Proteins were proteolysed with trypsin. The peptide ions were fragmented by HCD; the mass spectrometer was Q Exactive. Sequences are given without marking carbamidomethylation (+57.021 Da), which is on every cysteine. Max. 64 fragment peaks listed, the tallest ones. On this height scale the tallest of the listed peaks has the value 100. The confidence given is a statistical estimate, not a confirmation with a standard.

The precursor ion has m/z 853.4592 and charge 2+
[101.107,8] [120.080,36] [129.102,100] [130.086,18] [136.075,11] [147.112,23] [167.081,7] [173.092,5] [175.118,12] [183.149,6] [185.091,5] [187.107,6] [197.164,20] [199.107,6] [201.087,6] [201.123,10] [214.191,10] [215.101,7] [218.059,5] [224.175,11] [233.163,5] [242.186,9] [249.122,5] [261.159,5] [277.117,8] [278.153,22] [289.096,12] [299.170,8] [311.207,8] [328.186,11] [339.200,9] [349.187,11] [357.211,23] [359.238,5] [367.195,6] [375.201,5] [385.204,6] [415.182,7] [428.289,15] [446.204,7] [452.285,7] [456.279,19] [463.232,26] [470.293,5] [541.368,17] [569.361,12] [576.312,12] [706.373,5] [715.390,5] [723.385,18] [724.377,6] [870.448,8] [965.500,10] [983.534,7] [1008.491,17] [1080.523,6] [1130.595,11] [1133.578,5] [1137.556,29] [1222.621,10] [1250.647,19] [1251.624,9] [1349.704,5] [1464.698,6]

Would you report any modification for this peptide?
No, none to report.

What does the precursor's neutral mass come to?
1704.904 Da, found by subtracting 1.00728 from the m/z and multiplying the difference by 2.

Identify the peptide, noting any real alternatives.
KLDVIGDEIFINAMK, confident, 99%

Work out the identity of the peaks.
101.11,a1
120.08,imm. F
129.10,y1-H2O
130.09,y1-NH3
147.11,y1
187.11,int. DV-CO
214.19,a2
215.10,int. DV
224.18,b2-H2O
233.16,int. IF-CO
242.19,b2
261.16,int. IF
278.15,y2
299.17,int. INA
328.19,int. LDV
339.20,b3-H2O
349.19,y3
357.21,b3
375.20,int. FIN
385.20,int. DVIG
415.18,int. IGDE
446.20,y4-NH3
456.28,b4
463.23,y4
541.37,a5
569.36,b5
576.31,y5
706.37,b13-NH3++
723.39,y6
724.38,b7-NH3
870.45,b8
965.50,y8
983.53,b9
1080.52,y9
1130.60,b10
1137.56,y10
1250.65,y11
1349.70,y12

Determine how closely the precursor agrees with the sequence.
A theoretical m/z of 853.4633 puts the error at -4.8 ppm.